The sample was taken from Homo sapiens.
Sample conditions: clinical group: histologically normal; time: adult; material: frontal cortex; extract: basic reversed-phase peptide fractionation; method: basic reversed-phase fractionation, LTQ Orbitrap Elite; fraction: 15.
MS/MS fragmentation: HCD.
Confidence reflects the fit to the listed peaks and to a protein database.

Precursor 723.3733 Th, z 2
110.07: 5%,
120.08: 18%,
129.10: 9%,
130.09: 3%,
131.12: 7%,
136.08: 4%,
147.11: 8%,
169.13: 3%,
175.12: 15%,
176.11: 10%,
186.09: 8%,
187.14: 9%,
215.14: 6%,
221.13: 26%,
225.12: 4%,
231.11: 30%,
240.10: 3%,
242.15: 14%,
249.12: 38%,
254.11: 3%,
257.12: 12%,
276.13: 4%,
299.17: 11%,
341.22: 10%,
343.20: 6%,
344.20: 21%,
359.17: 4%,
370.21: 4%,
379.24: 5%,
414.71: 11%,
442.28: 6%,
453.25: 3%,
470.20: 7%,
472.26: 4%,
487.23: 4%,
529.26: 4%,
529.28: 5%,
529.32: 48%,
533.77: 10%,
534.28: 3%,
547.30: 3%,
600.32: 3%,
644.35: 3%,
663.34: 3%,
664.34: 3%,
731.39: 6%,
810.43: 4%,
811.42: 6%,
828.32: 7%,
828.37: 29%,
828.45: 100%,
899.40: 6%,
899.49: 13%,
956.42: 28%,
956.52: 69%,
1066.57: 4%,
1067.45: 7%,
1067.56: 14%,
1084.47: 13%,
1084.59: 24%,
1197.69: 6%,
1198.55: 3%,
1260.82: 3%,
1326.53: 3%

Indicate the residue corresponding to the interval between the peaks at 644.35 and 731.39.
The separation is 87.04, consistent with serine (S) at residue mass 87.03.

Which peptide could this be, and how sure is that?
- FTIQGAPSDSGPLR (99%)

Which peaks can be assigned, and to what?
y_1+: 175.12
y_4+: 442.28
y_5+: 529.32
y_6+: 644.35
y_7+: 731.39
y_8++: 414.71
b_2+: 249.12
b_5+: 547.30
y_8-H2O+: 810.43
y_11-H2O++: 533.77
b_2-H2O+: 231.11
b_3-H2O+: 344.20
b_4-H2O+: 472.26
b_5-H2O+: 529.28
b_6-H2O+: 600.32
a_2+: 221.13
int. QGA: 257.12
int. IQG: 299.17
int. TIQ: 343.20
int. IQGA: 370.21
imm. F: 120.08

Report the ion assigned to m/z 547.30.
Peak m/z 547.30 -> b_5+: the first 5 residues (FTIQG), charge 1+.

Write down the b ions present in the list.
b2 and b5.